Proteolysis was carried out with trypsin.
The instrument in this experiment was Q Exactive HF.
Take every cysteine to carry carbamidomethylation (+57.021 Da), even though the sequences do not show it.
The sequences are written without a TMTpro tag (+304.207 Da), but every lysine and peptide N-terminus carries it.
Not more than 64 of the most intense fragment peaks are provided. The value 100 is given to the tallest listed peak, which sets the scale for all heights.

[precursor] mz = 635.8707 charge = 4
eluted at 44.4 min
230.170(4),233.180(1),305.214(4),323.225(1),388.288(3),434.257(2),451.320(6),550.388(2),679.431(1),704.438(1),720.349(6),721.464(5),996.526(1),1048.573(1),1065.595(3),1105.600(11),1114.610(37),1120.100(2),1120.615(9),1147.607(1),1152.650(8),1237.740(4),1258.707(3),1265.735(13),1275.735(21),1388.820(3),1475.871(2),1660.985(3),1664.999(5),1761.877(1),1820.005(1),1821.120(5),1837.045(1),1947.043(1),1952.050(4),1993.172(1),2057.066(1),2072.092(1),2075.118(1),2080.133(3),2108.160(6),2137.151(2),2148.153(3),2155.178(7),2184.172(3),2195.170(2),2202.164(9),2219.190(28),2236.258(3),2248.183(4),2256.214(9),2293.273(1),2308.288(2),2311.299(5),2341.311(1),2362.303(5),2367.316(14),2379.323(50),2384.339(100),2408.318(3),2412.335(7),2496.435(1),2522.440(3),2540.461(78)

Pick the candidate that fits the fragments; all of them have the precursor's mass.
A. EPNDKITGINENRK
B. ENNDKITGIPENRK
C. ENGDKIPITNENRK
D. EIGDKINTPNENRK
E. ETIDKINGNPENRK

Candidate C. Matched b and y ions: 4 for A, 5 for B, 13 for C, 4 for D and 4 for E.

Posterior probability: 99%
Matched peaks: y1 at 451.320 | y3 at 721.464 | y6 at 1065.595 | y8 at 1275.735 | y9 at 1388.820 | y10 at 1821.120 | y12 at 1993.172 | b1 at 434.257 | b4 at 720.349 | b5 at 1152.650 | b6 at 1265.735 | b8 at 1475.871 | b11 at 1820.005 | y3-NH3 at 704.438 | y6-NH3 at 1048.573 | y8-NH3 at 1258.707 | a6 at 1237.740 | prec at 2540.461 | cleaved tag at 305.214